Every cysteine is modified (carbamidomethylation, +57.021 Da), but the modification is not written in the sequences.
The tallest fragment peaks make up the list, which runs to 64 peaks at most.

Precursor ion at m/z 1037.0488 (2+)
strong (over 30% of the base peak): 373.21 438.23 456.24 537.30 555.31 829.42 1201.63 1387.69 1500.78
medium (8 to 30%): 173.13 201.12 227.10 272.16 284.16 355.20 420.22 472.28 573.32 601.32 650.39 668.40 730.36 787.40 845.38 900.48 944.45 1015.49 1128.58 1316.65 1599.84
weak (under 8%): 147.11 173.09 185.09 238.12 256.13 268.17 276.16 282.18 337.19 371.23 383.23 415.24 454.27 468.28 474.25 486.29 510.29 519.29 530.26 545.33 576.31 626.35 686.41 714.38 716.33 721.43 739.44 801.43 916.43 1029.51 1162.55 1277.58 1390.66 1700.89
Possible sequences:
1) SLATTVLADPGFLWEVPEK - firm, 99%
Mods: none
Precursor mass error: +0.0 ppm
Share of listed intensity explained: 65%
Bonds covered: 15 of 18
Source protein: Fatty acid synthase (PSYICH_LOCUS15116, A0A9P0DBQ1)
Location: 1512-1530
Organism: Psylliodes chrysocephalus
Observed mass: 2072.083 Da
Marked peaks:
147.11: y1
173.09: AT internal
173.13: a2
201.12: b2
227.10: PE internal
272.16: b3
276.16: y2
355.20: b4-H2O
373.21: b4
454.27: y4-H2O
456.24: b5-H2O
472.28: y4
474.25: b5
555.31: b6-H2O
573.32: b6
601.32: y5
668.40: b7-H2O
686.41: b7
730.36: PGFLWE internal
739.44: b8-H2O
787.40: y6
900.48: y7
1201.63: y10
1316.65: y11
1387.69: y12
1500.78: y13
1599.84: y14
1700.89: b16

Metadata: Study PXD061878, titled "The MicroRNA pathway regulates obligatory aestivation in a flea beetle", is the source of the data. Sample origin: Psylliodes chrysocephalus. Recorded for this sample: material: whole body, adult females (pool of 4). Enzyme: trypsin. Which instrument and fragmentation? Q Exactive and HCD.